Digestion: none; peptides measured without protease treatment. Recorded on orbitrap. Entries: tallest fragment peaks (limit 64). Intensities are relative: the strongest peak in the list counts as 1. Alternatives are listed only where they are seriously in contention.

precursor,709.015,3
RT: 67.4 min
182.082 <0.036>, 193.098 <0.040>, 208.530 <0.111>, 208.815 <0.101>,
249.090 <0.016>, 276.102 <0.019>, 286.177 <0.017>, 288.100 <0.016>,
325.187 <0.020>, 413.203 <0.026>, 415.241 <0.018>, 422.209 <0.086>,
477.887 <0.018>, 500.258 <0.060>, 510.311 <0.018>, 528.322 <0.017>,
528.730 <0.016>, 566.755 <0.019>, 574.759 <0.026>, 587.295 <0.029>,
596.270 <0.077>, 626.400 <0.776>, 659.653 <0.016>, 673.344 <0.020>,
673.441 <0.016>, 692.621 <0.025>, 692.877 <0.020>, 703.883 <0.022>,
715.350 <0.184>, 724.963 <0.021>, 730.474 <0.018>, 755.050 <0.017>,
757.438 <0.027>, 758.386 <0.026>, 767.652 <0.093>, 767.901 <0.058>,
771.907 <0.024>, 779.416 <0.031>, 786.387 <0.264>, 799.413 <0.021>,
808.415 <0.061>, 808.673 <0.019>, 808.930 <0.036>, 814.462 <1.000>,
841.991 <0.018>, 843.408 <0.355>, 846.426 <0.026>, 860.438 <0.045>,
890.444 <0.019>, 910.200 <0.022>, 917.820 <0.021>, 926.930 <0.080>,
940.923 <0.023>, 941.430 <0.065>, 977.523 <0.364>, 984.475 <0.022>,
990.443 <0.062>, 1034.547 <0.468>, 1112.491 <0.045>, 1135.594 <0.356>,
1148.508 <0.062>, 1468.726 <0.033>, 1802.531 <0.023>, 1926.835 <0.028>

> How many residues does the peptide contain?
Peptide length = 20 residues.

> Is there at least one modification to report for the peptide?
Yes, as follows: oxidation on M10.

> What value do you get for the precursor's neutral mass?
Taking the proton mass 1.00728 off the m/z and then multiplying by 3 gives 2124.023 Da.

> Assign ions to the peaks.
626.40 = y5 | 757.44 = y6 | 814.46 = y7 | 977.52 = y8 | 1034.55 = y9 | 1135.59 = y10 | 500.26 = b5 | 587.30 = b6 | 715.35 = b7 | 786.39 = b8 | 843.41 = b9 | 422.21 = b9^2 | 990.44 = b10 | 1148.51 = b12 | 574.76 = b12^2 | 940.92 = b18^2 | 413.20 = b9-18^2 | 758.39 = a8 | 249.09 = int(M[Oxidation]T) | 276.10 = int(AGM[Oxidation])

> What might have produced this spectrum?
#1 TNRGASQAGM[Oxidation]TGYGMPRQIL (prob. 0.99)